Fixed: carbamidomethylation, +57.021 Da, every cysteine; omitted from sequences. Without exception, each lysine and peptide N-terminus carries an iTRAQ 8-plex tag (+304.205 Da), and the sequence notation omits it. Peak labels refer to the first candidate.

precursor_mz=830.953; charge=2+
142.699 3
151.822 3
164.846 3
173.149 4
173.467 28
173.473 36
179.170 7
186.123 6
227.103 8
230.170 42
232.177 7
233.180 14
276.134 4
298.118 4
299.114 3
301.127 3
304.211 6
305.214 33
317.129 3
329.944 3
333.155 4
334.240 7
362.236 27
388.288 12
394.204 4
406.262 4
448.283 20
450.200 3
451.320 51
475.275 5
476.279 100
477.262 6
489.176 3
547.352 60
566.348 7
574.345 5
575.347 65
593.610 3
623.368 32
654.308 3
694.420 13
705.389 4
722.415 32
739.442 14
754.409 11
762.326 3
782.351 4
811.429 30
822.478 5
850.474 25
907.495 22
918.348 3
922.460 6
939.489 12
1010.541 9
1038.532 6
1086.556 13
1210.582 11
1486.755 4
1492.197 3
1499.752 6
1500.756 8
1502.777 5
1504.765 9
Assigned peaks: 451.320 y1 | 566.348 y2 | 623.368 y3 | 754.409 y4 | 811.429 y5 | 939.489 y6 | 1086.556 y7 | 362.236 b1 | 476.279 b2 | 575.347 b3 | 722.415 b4 | 850.474 b5 | 907.495 b6 | 1038.532 b7 | 1210.582 b9 | 922.460 y6-NH3 | 705.389 b4-NH3 | 334.240 a1 | 448.283 a2 | 547.352 a3 | 694.420 a4 | 822.478 a5 | 1010.541 a7 | 276.134 FQ internal | 317.129 QGM internal | 333.155 FQG internal | 305.214 whole tag
Proposed peptide: GNVFQGMGDK (prob. 99%)
Mods: only the fixed ones | Theoretical neutral mass: 1659.8864 Da | Explained intensity: 68% | Bond coverage: 9 of 9 | Taxon: Saccharomyces cerevisiae | Residues the ladder does not order: none

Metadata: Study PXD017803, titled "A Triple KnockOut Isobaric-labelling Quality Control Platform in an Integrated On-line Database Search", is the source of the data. Source species: Saccharomyces cerevisiae. Peptides were produced with trypsin as the protease. The data were collected using HCD fragmentation.